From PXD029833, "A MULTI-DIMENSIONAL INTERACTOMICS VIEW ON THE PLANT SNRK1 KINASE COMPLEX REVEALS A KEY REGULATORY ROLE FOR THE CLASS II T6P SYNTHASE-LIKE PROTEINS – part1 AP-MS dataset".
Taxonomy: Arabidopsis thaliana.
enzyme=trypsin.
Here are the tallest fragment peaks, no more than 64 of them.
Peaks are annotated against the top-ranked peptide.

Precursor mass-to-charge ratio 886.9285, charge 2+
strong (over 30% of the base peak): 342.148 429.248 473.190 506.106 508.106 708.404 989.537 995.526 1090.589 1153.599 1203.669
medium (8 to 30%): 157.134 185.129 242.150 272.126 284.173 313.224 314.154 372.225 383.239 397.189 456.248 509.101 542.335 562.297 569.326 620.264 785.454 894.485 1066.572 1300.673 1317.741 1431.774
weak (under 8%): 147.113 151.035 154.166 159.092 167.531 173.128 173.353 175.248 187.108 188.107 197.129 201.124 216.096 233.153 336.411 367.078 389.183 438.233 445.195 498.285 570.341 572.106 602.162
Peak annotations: {"y1 +K": 147.113, "y2 +H": 284.173, "y3 +V": 383.239, "y6 +PLD": 708.404, "y7 +W": 894.485, "y8 +T": 995.526, "y9 +A": 1066.572, "y10 +S": 1153.599, "y11 +F": 1300.673, "b3 +[Gln->pyro-Glu]-QMV": 342.148, "b4 +M": 473.190, "b5 +F": 620.264, "a3": 314.154, "a4": 445.195, "int(PLDVH)": 562.297, "immonium W": 159.092}
Proposed sequence: [Gln->pyro-Glu]-QMVMFSATWPLDVHK
Certainty: 99%
Elemental formula: C82H121N19O21S2
Calculated mass: 1771.8426 Da
Precursor mass error: -0.1 ppm
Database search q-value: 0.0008
Measured neutral mass: 1771.842 Da
Order not fixed by the main ion series: Q1-V3, P10-D12
Probably co-isolated: AIGVDILTGFGSVLGPQK, 2+, precursor 886.50. Ions: b2 185.129, b3 242.150, y3 372.225, y4 429.248, b5 456.248, b6 569.326, y8 785.454, y10 989.537, y11 1090.589, y12 1203.669